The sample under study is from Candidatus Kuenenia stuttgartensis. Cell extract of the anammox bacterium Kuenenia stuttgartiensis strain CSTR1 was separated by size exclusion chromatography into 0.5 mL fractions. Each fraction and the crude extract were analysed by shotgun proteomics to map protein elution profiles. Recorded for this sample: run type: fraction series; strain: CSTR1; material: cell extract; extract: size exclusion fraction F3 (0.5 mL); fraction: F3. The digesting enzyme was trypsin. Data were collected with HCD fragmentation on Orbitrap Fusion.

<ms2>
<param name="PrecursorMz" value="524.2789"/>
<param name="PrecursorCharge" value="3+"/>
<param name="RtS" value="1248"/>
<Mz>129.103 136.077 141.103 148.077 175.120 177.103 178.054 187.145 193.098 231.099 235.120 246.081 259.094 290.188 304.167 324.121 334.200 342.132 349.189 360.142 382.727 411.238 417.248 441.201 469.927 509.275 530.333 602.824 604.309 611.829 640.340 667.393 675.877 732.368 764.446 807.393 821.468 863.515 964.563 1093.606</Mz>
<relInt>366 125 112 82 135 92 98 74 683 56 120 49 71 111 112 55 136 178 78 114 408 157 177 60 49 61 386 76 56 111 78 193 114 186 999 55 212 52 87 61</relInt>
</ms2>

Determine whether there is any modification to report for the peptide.
Yes. What should be reported: carbamidomethylation on the N-terminus.

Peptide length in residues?
A total of 12 residues.

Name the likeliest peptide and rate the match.
[+57.0215]-YKEETVPHLIER
Assignment confidence: 85%

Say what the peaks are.
| m/z | ion |
|---|---|
| 175.120 | y1 |
| 417.248 | y3 |
| 530.333 | y4 |
| 667.393 | y5 |
| 334.200 | y5^2 |
| 764.446 | y6 |
| 382.727 | y6^2 |
| 863.515 | y7 |
| 964.563 | y8 |
| 1093.606 | y9 |
| 611.829 | y10^2 |
| 675.877 | y11^2 |
| 349.189 | b2 |
| 807.393 | b6 |
| 602.824 | y10-18^2 |
| 193.098 | a1 |
| 231.099 | ET internal |
| 235.120 | PH internal |
| 259.094 | EE internal |
| 342.132 | EET-18 internal |
| 360.142 | EET internal |
| 136.077 | immonium Y |